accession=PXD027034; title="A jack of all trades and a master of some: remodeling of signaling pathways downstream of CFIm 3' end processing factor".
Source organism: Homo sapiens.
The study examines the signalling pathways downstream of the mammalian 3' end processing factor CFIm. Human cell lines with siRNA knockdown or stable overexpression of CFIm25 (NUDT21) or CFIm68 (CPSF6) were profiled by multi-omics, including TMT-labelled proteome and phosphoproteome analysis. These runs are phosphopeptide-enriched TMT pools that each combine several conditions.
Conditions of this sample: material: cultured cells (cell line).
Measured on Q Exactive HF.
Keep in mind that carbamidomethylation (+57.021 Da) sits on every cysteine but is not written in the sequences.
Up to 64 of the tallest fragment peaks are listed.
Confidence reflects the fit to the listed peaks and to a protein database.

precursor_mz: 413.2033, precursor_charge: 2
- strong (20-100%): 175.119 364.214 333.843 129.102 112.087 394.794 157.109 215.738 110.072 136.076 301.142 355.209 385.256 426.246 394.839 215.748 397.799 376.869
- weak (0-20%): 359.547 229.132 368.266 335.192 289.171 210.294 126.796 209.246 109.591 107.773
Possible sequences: unidentified